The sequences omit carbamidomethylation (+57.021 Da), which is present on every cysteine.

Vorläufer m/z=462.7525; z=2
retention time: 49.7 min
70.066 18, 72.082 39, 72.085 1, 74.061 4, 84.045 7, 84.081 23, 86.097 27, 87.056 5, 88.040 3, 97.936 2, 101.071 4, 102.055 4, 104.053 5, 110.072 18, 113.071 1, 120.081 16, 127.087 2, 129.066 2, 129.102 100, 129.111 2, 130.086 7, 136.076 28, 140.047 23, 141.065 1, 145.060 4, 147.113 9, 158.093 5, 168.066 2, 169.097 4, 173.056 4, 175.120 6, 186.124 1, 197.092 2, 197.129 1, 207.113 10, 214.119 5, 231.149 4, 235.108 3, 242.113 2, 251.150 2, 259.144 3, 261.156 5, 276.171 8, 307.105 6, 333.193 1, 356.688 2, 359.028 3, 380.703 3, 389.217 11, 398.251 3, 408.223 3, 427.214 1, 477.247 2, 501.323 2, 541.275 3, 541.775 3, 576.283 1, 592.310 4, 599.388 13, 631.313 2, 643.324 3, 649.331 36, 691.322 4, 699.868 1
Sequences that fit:
* FKGPSFGGK (0.99)
Modifications: none | Intensity explained: 50% | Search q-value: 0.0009 | Protein match: Neuroblast differentiation-associated protein AHNAK-like (NEMVEDRAFT_v1g192832, A7SRT1) | Taxon: Nematostella vectensis | Neutral mass: 923.490 Da
Fragment ions:
70.066 18 = P immonium, 72.082 39 = ?, 72.085 1 = ?, 74.061 4 = ?, 84.045 7 = ?, 84.081 23 = K-17 immonium, 86.097 27 = ?, 87.056 5 = ?, 88.040 3 = ?, 97.936 2 = ?, 101.071 4 = ?, 102.055 4 = ?, 104.053 5 = ?, 110.072 18 = ?, 113.071 1 = ?, 120.081 16 = F immonium, 127.087 2 = ?, 129.066 2 = ?, 129.102 100 = y(1)-18, 129.111 2 = ?, 130.086 7 = y(1)-17, 136.076 28 = ?, 140.047 23 = ?, 141.065 1 = ?, 145.060 4 = ?, 147.113 9 = y(1), 158.093 5 = ?, 168.066 2 = ?, 169.097 4 = ?, 173.056 4 = ?, 175.120 6 = ?, 186.124 1 = y(2)-18, 197.092 2 = ?, 197.129 1 = ?, 207.113 10 = b(4)-17^2, 214.119 5 = ?, 231.149 4 = ?, 235.108 3 = ?, 242.113 2 = internal GPS, 251.150 2 = ?, 259.144 3 = b(5)^2, 261.156 5 = y(3), 276.171 8 = b(2), 307.105 6 = ?, 333.193 1 = b(3), 356.688 2 = ?, 359.028 3 = ?, 380.703 3 = y(8)-17^2, 389.217 11 = y(8)^2, 398.251 3 = ?, 408.223 3 = y(4), 427.214 1 = ?, 477.247 2 = y(5)-18, 501.323 2 = ?, 541.275 3 = ?, 541.775 3 = ?, 576.283 1 = ?, 592.310 4 = y(6), 599.388 13 = ?, 631.313 2 = ?, 643.324 3 = ?, 649.331 36 = y(7), 691.322 4 = ?, 699.868 1 = ?

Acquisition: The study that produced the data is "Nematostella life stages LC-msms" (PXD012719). This one is from Nematostella vectensis. enzyme=trypsin. Spectra from Q Exactive, fragmentation method HCD.